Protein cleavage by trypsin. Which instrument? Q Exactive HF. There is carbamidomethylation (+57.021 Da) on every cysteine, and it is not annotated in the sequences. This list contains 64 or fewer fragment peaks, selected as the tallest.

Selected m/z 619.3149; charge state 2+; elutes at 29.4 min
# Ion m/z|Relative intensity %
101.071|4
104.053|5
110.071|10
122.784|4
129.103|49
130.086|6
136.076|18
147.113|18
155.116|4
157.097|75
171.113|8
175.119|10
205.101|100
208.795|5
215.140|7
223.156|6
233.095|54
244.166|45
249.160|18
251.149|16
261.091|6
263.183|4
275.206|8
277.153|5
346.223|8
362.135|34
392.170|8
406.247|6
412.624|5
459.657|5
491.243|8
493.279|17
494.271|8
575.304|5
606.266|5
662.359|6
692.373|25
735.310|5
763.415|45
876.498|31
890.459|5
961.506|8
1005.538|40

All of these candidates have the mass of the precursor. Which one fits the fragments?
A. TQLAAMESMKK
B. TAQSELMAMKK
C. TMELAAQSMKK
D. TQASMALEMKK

It is C, TMELAAQSMKK.

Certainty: 99%
Annotation: y1 at 147.113 | y2 at 275.206 | y3 at 406.247 | y4 at 493.279 | y6 at 692.373 | y7 at 763.415 | y8 at 876.498 | y9 at 1005.538 | b2 at 233.095 | b3 at 362.135 | y1-H2O at 129.103 | y1-NH3 at 130.086 | y9-H2O 2+ at 494.271 | a2 at 205.101 | int. ME at 261.091 | Imm-Q at 101.071 | Imm-M at 104.053